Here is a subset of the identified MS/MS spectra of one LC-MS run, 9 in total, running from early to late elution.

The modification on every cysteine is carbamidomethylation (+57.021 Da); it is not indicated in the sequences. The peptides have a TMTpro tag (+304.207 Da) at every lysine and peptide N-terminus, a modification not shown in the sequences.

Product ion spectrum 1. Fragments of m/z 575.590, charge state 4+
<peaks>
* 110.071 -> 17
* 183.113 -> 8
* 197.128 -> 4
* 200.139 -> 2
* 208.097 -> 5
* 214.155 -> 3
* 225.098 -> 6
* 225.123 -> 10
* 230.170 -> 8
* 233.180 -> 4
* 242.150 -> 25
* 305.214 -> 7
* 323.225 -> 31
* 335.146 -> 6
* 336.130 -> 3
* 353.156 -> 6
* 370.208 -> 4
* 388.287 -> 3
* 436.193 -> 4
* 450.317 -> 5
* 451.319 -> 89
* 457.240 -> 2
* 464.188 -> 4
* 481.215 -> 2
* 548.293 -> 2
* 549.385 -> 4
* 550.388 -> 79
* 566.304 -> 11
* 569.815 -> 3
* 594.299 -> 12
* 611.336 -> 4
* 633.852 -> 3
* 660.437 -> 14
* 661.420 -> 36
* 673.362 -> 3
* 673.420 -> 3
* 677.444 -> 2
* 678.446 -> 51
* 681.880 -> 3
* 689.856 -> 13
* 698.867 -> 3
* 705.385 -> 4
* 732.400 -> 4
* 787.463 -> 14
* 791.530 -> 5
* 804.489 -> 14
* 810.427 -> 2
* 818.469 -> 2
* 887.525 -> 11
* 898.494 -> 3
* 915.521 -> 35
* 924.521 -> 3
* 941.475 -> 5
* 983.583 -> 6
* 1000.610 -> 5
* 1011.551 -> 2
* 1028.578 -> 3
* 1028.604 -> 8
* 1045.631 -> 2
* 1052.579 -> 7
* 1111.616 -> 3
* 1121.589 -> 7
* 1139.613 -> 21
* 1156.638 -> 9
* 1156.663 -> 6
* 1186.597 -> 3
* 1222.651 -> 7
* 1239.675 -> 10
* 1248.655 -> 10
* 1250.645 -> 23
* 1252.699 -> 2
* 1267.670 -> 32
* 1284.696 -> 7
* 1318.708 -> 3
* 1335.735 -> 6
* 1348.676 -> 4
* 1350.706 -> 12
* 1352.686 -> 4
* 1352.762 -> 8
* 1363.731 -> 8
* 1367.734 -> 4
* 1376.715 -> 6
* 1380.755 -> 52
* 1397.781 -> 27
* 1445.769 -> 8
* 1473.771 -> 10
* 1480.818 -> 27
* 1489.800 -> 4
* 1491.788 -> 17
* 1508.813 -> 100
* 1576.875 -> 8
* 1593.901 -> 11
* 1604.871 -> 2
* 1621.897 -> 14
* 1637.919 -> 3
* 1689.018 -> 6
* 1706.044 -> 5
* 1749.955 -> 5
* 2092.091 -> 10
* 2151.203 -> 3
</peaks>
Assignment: LQQSHPLSANQIQVK
How sure: confident, 99%
Interpreted peaks: 110.07 imm(H); 214.16 internal-QI-CO; 225.10 internal-SH; 242.15 internal-QI; 305.21 tag ion; 335.15 internal-QSH-H2O; 353.16 internal-QSH; 370.21 internal-QIQ; 451.32 y_1; 481.22 internal-QQSH; 550.39 y_2; 660.44 y_3-H2O; 661.42 y_3-NH3; 678.45 y_3; 681.88 b_10-H2O^2; 791.53 y_4; 1352.76 a_10; 1363.73 b_10-NH3; 1380.76 b_10; 1480.82 a_11; 1491.79 b_11-NH3; 1508.81 b_11; 1593.90 a_12; 1604.87 b_12-NH3; 1621.90 b_12; 1749.96 b_13

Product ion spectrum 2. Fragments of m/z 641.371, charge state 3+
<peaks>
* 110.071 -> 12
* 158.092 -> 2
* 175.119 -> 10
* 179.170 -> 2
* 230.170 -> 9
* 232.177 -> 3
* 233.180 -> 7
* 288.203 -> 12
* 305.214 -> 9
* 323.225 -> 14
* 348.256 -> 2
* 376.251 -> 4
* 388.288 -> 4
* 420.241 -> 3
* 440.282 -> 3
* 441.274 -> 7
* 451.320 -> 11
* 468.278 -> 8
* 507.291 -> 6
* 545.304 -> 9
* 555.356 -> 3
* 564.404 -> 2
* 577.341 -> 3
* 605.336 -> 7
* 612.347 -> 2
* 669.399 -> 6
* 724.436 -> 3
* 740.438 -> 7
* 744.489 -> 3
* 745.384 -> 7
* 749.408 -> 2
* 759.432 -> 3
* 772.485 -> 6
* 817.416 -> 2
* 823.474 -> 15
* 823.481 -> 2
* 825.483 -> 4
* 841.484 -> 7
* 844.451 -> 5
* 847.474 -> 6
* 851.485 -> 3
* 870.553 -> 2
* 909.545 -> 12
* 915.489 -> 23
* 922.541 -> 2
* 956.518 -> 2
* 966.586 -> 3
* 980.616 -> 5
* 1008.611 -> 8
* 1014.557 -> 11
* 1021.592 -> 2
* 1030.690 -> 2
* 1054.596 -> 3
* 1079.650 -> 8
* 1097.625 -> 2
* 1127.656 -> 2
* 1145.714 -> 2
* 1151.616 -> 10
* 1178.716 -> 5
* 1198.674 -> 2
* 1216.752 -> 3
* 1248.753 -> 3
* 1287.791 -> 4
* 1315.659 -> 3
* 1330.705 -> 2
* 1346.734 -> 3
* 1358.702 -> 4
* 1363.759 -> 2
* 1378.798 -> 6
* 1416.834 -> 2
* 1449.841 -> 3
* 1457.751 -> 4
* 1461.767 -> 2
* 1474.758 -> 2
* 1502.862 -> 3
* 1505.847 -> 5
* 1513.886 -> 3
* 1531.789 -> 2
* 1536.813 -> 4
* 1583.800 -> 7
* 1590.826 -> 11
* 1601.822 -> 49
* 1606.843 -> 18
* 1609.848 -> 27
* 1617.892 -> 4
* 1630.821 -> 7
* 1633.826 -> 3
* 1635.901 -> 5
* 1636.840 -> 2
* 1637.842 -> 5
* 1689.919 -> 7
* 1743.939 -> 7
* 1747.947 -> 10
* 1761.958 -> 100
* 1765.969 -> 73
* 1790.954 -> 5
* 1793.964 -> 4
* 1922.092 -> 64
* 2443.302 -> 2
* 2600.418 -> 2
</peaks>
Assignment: DKNMTCIK
How sure: probable, 90%
Interpreted peaks: 305.21 tag ion; 420.24 b_1; 451.32 y_1; 564.40 y_2; 724.44 y_3; 825.48 y_4; 956.52 y_5; 966.59 b_3; 1097.63 b_4; 1198.67 b_5; 1330.71 a_6; 1358.70 b_6; 1502.86 y_7; 1922.09 precursor

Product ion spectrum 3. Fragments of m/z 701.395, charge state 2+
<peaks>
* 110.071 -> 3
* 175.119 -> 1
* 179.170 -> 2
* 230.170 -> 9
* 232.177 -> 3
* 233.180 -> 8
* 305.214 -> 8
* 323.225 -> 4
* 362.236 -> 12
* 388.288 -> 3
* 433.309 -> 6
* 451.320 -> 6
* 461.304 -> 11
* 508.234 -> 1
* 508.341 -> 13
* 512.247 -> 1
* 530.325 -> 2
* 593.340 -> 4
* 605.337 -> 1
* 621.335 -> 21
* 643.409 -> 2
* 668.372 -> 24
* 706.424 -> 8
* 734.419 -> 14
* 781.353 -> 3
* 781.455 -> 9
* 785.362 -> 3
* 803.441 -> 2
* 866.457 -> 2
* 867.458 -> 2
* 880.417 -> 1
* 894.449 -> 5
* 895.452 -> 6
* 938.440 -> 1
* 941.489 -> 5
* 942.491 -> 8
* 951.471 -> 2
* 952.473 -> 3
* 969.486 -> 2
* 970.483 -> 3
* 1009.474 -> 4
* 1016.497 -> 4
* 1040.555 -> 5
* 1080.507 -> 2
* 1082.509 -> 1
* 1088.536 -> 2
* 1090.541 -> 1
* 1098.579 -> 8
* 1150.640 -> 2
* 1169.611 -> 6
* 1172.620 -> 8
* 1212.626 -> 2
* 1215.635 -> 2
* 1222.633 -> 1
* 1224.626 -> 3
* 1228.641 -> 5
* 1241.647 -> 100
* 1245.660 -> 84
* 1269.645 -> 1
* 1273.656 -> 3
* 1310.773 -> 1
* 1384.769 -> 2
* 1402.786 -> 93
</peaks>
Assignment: GVCICGK
How sure: confident, 99%
Interpreted peaks: 305.21 tag ion; 362.24 b_1; 433.31 a_2; 451.32 y_1; 461.30 b_2; 508.34 y_2; 593.34 a_3; 621.34 b_3; 668.37 y_3; 706.42 a_4; 734.42 b_4; 781.46 y_4; 866.46 a_5; 894.45 b_5; 941.49 y_5; 951.47 b_6; 1040.56 y_6

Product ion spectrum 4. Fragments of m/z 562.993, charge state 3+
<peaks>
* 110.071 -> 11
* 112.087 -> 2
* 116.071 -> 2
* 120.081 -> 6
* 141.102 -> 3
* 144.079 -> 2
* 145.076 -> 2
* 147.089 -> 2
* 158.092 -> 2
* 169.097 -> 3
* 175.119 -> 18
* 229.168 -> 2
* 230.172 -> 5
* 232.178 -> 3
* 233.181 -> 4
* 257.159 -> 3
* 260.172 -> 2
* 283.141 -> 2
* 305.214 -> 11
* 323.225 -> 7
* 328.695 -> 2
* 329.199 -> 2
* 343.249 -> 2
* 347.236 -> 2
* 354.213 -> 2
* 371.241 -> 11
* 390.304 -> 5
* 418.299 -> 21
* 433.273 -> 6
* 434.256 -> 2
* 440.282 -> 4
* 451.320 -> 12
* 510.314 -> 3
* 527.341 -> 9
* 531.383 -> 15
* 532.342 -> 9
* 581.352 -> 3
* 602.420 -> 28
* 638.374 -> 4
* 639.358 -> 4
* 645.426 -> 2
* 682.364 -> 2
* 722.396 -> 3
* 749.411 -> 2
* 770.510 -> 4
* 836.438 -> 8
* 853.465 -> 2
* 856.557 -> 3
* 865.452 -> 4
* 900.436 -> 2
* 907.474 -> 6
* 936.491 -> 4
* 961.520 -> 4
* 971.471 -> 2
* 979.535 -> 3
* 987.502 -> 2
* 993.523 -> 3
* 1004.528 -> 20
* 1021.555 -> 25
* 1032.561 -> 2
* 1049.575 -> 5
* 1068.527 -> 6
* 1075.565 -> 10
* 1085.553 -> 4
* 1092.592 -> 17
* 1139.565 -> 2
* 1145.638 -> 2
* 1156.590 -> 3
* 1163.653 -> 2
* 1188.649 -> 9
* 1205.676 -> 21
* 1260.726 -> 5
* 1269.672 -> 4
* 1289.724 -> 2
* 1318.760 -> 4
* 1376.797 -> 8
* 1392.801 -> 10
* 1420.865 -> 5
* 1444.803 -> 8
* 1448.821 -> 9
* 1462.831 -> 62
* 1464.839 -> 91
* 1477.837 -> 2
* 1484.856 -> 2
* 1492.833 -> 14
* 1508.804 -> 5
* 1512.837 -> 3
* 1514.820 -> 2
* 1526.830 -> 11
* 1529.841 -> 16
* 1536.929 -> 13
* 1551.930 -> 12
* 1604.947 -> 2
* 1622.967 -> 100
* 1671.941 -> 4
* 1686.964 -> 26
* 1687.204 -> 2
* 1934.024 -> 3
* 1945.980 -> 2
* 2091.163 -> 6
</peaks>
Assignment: IIAPANM(ox)ERPVR
How sure: confident, 99%
Interpreted peaks: 112.09 imm(R-NH3); 158.09 y_1-NH3; 175.12 y_1; 257.16 y_2-NH3; 305.21 tag ion; 328.70 y_5^2; 354.21 y_3-NH3; 371.24 y_3; 390.30 a_1; 418.30 b_1; 510.31 y_4-NH3; 527.34 y_4; 531.38 b_2; 602.42 b_3; 638.37 y_5-H2O; 639.36 y_5-NH3; 770.51 b_5; 853.47 y_7-CH4SO; 900.44 y_7-NH3; 971.47 y_8-NH3; 1021.56 y_9-CH4SO; 1068.53 y_9-NH3; 1085.55 y_9; 1092.59 y_10-CH4SO; 1139.57 y_10-NH3; 1156.59 y_10; 1205.68 y_11-CH4SO; 1269.67 y_11; 1686.96 precursor

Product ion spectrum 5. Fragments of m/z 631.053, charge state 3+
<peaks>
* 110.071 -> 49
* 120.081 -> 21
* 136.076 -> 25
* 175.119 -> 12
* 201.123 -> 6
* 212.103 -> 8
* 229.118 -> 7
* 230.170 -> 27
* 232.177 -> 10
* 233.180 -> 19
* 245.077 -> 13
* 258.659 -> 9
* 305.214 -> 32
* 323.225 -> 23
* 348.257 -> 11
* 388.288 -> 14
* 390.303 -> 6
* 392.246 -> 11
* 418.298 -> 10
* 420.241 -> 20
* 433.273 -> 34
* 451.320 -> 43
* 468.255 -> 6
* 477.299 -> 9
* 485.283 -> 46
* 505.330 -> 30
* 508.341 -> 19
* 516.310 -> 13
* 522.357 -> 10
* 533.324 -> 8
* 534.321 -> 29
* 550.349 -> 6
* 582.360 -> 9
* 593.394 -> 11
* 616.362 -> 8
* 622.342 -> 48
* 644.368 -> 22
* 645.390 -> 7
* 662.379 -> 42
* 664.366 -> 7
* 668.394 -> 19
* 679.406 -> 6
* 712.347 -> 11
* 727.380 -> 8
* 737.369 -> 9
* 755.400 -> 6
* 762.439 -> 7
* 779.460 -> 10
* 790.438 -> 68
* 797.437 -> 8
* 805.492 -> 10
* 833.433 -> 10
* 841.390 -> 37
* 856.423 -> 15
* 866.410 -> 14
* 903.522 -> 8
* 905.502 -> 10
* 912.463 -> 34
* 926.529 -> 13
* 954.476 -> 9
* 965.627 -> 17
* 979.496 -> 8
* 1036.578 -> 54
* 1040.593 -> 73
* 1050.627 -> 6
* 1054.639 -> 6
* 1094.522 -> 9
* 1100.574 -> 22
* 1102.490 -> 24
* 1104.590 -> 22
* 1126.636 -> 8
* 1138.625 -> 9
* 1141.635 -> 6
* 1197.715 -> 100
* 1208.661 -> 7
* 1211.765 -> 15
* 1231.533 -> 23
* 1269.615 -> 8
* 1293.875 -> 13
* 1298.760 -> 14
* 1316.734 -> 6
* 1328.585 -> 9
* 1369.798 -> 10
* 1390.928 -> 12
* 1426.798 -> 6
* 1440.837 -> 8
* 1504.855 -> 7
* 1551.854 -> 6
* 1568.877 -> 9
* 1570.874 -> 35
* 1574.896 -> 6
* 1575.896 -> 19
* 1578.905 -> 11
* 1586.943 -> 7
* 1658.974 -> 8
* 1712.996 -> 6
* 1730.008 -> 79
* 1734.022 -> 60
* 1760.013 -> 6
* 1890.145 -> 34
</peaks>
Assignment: IKDFGEAAK
How sure: probable, 90%
Interpreted peaks: 120.08 imm(F); 305.21 tag ion; 390.30 a_1; 418.30 b_1; 451.32 y_1; 505.33 y_2-NH3; 522.36 y_2; 593.39 y_3; 762.44 y_5-NH3; 779.46 y_5; 926.53 y_6; 965.63 b_3; 1298.76 b_6; 1369.80 b_7; 1440.84 b_8

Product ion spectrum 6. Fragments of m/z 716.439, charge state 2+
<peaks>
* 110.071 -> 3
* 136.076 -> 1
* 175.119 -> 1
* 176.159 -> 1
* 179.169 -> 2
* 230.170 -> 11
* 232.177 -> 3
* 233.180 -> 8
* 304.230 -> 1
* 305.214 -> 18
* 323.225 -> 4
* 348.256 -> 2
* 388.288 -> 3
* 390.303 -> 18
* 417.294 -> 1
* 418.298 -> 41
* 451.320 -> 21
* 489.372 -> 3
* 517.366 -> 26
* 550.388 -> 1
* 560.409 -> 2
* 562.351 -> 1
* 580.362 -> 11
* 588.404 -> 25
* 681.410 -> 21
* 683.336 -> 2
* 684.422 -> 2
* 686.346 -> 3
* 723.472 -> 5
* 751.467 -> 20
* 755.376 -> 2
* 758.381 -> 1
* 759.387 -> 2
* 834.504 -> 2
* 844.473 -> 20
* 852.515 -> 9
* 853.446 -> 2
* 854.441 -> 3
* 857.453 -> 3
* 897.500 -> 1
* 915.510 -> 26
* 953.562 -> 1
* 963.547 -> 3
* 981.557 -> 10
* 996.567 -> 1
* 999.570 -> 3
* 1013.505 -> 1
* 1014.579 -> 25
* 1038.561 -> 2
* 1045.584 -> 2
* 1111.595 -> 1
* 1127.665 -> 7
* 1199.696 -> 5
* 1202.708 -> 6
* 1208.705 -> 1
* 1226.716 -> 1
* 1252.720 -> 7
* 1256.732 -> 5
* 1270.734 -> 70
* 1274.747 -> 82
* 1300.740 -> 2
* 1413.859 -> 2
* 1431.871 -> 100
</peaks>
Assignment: IVAYTEK
How sure: confident, 99%
Interpreted peaks: 136.08 imm(Y); 305.21 tag ion; 390.30 a_1; 418.30 b_1; 451.32 y_1; 489.37 a_2; 517.37 b_2; 560.41 a_3; 562.35 y_2-H2O; 580.36 y_2; 588.40 b_3; 681.41 y_3; 723.47 a_4; 751.47 b_4; 834.50 b_5-H2O; 844.47 y_4; 852.52 b_5; 897.50 y_5-H2O; 915.51 y_5; 953.56 a_6; 963.55 b_6-H2O; 981.56 b_6; 996.57 y_6-H2O; 1014.58 y_6; 1431.87 precursor

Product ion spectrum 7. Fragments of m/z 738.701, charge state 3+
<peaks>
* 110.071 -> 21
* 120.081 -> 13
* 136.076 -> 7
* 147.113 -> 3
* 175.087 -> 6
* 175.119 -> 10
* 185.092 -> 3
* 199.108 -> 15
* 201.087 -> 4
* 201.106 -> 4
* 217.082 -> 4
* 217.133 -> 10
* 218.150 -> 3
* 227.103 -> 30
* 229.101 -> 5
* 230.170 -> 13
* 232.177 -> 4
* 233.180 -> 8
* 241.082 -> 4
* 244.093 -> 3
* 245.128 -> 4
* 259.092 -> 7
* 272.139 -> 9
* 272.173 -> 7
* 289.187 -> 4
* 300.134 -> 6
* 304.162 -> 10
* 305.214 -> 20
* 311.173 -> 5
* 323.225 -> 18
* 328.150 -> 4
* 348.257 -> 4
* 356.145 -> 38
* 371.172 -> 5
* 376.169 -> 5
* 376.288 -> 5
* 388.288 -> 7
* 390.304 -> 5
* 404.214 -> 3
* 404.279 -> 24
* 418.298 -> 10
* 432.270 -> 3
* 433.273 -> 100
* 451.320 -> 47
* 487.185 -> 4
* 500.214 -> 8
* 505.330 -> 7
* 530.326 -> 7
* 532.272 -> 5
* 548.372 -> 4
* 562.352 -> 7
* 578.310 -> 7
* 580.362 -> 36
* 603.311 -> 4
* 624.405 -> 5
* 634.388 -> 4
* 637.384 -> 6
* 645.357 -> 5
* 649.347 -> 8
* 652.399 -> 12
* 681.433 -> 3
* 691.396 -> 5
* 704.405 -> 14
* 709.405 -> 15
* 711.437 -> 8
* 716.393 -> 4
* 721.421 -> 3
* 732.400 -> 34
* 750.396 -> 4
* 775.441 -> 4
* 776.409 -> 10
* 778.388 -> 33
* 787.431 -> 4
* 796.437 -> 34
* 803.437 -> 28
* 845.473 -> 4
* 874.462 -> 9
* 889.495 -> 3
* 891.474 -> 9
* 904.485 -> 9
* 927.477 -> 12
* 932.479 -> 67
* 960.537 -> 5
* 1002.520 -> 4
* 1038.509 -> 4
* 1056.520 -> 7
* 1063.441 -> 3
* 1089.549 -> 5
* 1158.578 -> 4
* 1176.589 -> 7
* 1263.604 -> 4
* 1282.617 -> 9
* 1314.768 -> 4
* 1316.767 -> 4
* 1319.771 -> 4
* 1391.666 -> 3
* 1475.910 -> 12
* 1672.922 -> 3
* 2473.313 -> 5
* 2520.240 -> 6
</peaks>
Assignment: ASDAEIM(ox)SSQSALALDER
How sure: probable, 90%
Interpreted peaks: 175.12 y_1; 304.16 y_2; 305.21 tag ion; 348.26 a_1; 532.27 y_4; 578.31 b_3; 603.31 y_5; 649.35 b_4; 716.39 y_6; 750.40 a_5; 778.39 b_5; 787.43 y_7; 874.46 y_8; 891.47 b_6; 1002.52 y_9; 1038.51 b_7; 1089.55 y_10; 1158.58 y_11-H2O; 1176.59 y_11

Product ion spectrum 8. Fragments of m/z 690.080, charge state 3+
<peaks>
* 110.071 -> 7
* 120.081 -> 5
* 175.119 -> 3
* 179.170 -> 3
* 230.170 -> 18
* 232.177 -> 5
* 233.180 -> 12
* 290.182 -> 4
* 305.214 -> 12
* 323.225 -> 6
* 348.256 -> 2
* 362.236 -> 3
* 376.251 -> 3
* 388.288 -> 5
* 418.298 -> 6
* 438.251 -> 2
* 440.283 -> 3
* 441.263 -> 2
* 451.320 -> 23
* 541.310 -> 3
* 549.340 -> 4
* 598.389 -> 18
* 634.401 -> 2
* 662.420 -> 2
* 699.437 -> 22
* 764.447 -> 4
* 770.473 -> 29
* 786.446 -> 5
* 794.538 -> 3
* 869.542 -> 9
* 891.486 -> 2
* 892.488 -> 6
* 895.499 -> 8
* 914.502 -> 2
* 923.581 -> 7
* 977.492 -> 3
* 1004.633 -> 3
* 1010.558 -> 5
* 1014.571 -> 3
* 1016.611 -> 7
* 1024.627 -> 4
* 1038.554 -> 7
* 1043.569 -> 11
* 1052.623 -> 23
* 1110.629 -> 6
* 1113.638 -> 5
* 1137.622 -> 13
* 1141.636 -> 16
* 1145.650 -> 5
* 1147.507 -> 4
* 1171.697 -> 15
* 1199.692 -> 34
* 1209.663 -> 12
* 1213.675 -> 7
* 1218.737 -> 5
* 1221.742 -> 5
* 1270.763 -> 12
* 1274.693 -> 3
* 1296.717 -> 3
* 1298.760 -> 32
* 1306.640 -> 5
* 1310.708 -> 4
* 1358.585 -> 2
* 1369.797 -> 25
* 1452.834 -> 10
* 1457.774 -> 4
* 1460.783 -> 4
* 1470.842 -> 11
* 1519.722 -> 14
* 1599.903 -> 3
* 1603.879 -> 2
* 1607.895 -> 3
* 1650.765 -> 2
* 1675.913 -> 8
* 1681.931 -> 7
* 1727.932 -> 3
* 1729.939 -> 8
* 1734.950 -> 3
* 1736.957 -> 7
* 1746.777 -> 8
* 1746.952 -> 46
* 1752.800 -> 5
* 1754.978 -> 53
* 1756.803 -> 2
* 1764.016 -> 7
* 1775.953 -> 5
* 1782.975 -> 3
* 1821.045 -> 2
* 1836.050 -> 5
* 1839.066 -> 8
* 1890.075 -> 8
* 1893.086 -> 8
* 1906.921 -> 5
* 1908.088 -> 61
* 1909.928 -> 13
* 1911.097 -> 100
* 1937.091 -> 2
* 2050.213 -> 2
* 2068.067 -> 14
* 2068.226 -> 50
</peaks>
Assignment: GKEEFVATFK
How sure: confident, 99%
Interpreted peaks: 120.08 imm(F); 305.21 tag ion; 362.24 b_1; 451.32 y_1; 598.39 y_2; 699.44 y_3; 770.47 y_4; 794.54 b_2; 869.54 y_5; 923.58 b_3; 1016.61 y_6; 1024.63 a_4; 1052.62 b_4; 1145.65 y_7; 1171.70 a_5; 1199.69 b_5; 1270.76 a_6; 1274.69 y_8; 1298.76 b_6; 1369.80 b_7; 1452.83 b_8-H2O; 1470.84 b_8; 1599.90 b_9-H2O; 2068.23 precursor

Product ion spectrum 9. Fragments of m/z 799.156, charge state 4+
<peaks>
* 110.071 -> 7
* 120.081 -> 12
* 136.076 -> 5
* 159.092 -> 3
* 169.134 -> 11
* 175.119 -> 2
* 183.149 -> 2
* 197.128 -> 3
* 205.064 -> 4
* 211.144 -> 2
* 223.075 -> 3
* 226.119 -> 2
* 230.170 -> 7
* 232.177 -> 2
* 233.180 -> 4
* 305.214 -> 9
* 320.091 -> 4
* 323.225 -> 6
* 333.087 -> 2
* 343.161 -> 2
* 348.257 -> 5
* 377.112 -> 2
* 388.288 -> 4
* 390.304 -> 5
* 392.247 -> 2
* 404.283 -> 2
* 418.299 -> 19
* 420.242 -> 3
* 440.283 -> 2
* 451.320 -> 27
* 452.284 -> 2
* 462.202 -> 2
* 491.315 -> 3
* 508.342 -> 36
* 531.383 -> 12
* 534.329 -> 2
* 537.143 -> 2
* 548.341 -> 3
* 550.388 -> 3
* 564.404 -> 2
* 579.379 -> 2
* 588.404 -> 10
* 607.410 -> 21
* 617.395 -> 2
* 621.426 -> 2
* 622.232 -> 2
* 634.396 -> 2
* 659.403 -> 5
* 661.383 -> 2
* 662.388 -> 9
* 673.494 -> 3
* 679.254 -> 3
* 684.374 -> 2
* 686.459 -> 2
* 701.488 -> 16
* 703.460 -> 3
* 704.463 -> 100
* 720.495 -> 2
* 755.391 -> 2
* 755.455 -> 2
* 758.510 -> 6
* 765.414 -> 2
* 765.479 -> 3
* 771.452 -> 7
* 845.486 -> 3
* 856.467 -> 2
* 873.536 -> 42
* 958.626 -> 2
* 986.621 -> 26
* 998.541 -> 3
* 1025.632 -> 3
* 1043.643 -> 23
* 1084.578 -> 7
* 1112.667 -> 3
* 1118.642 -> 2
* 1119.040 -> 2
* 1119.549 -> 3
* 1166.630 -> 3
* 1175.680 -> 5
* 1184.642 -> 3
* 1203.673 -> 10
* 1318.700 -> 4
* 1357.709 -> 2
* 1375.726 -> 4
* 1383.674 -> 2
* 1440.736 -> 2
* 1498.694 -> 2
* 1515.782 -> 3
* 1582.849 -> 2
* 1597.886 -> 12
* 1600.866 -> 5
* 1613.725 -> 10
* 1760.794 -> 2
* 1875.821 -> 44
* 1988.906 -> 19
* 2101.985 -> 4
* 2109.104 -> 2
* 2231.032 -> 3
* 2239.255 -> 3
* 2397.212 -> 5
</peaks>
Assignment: TSFDDRLEDDDFDLIEENLGVK
How sure: confident, 98%
Interpreted peaks: 120.08 imm(F); 305.21 tag ion; 451.32 y_1; 550.39 y_2; 607.41 y_3; 720.50 y_4; 755.39 b_4; 1383.67 b_9; 1498.69 b_10; 1613.73 b_11; 1760.79 b_12; 1875.82 b_13; 1988.91 b_14; 2101.99 b_15; 2231.03 b_16

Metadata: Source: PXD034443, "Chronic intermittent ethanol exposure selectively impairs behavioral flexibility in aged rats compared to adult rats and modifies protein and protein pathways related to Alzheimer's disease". Sample origin: Rattus norvegicus. Conditions of this sample: material: hippocampus; time: aged (70 weeks old at start); tmt mix: ethanol gavage and water gavage rats; fraction: 11. Enzyme: trypsin. Data were collected on Q Exactive HF.